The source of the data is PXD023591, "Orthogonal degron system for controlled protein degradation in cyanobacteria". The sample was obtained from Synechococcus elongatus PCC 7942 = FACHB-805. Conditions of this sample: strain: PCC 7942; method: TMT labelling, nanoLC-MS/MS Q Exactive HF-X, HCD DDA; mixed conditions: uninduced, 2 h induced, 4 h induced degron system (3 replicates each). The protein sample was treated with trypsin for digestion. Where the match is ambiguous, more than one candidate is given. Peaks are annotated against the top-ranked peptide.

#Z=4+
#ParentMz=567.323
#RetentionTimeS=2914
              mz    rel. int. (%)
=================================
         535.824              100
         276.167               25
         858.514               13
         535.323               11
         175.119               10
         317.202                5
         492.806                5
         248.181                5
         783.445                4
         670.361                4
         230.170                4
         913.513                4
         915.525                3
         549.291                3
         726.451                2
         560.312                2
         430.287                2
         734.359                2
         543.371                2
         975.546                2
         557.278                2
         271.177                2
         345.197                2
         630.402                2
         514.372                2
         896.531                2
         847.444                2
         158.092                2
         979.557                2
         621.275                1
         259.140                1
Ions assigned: y1-17 at 158.092 | y1 at 175.119 | whole tag at 230.170
Best candidate: [TMT6plex]-EYK[TMT6plex]VEANIGAPQVAYR
P(correct): 60%
Alternative assignments: anything else, 40%
Observed mass: 2265.263 Da
Looks chimeric with: [TMT6plex]-DM[Oxidation]EIILR/2 at m/z 567.82, with y4 at 514.372 | b3 at 621.275 | b4 at 734.359 | b5 at 847.444